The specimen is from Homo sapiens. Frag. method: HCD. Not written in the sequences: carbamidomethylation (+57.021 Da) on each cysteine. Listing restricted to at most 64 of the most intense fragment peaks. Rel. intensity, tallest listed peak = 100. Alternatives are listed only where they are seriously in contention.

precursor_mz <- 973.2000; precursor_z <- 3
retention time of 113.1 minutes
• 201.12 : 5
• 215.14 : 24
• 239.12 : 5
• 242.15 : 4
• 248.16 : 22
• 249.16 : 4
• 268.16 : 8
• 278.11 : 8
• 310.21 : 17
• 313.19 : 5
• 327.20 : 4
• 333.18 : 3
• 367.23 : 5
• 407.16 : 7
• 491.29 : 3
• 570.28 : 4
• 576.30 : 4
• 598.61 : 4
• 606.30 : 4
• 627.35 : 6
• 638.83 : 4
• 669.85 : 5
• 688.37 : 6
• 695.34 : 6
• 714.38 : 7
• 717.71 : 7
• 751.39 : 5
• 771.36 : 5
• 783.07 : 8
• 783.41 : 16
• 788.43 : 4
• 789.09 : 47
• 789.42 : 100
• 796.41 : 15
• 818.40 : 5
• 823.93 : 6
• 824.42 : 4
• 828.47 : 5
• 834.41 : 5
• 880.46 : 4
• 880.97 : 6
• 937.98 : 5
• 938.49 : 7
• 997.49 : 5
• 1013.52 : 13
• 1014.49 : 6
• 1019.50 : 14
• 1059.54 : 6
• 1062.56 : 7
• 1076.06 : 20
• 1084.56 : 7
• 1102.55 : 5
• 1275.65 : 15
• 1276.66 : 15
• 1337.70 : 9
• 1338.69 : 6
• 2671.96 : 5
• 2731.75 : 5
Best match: PLVSRLTLYDIAHTPGVAADLSHIETK 0.99
PTMs: none
Monoisotopic mass: 2916.5709 Da
Precursor mass error: +2.5 ppm
Matched intensity: 25%
Bond coverage: 12 of 26
From protein: Malate dehydrogenase, mitochondrial (MDH2, P40926)
Species: Homo sapiens
Stretches of unproven order: P1-V3, S4-T7, A12-T14, P15-V17, A19-L21, H23-E25, T26-K27
Fragment ions: int. VAA 242.15, y2 248.16, b3 310.21, int. LTLY 491.29, y5 627.35, y6 714.38, y16^2 823.93, y17^2 880.46, y17^2 isotope 880.97, y18^2 937.98, y9 1013.52, y19^2 1019.50, y20^2 1076.06, y10 1084.56, y13 1337.70